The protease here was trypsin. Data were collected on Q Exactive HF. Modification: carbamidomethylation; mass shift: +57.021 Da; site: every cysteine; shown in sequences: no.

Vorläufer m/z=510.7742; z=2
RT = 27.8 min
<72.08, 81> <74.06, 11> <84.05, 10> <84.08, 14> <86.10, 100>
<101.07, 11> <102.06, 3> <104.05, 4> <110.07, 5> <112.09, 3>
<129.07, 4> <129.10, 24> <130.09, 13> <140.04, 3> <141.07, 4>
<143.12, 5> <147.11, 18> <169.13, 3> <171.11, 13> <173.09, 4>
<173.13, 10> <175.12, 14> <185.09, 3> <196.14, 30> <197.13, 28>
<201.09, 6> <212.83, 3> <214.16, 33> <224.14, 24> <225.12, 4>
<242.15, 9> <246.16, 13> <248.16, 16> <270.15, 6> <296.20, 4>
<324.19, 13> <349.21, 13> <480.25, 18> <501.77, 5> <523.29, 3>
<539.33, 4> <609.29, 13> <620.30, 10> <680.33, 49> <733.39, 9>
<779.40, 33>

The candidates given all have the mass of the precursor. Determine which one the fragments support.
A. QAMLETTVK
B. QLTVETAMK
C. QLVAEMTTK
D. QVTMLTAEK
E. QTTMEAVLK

QLVAEMTTK, labeled C. For the b and y ions, the match counts are 1 for A, 3 for B, 8 for C, 1 for D and 1 for E.

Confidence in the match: very strong, 99%
Labelled peaks: 147.11 is y1, 248.16 is y2, 349.21 is y3, 480.25 is y4, 609.29 is y5, 680.33 is y6, 779.40 is y7, 242.15 is b2, 129.10 is y1-H2O, 130.09 is y1-NH3, 224.14 is b2-H2O, 225.12 is b2-NH3, 324.19 is b3-NH3, 523.29 is b5-H2O, 101.07 is a1, 214.16 is a2, 501.77 is precursor-H2O^2, 143.12 is int. VA-CO, 171.11 is int. VA, 173.09 is int. AE-CO, 201.09 is int. AE, 72.08 is immonium V, 74.06 is immonium T, 84.05 is immonium E-H2O, 84.08 is immonium K-NH3, 86.10 is immonium L/I, 102.06 is immonium E, 104.05 is immonium M